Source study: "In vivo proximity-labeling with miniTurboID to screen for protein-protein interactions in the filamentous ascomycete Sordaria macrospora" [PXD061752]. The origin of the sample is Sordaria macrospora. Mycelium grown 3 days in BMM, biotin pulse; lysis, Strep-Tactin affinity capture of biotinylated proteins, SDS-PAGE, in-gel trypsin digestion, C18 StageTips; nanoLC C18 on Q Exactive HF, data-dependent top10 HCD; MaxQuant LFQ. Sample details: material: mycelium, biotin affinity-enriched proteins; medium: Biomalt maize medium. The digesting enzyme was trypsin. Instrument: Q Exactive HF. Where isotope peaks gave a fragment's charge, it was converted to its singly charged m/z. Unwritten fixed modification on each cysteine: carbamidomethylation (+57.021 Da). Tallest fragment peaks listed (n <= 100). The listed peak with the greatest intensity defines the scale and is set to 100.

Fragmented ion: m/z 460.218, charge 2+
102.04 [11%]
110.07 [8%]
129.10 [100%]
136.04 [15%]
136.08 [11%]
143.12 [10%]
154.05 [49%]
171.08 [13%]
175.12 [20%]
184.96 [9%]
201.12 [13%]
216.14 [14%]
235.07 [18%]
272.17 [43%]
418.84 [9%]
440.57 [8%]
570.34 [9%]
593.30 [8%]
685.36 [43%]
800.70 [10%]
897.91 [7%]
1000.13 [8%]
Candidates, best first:
#1 SM(+15.99)DNALPR (99%)
Molecular formula: C36H62N12O14S | Explained intensity: 33% | Backbone bonds with an ion: 4 of 7 | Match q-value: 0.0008 | From protein: Carboxypeptidase (SMACR_01911, A0A8S8ZX07) | Position in protein: 341-348 | Measured neutral mass: 918.421 Da
Annotation:
685.36	y6
272.17	y2
175.12	y1
235.07	b2
171.08	b2-CH4SO
570.34	y5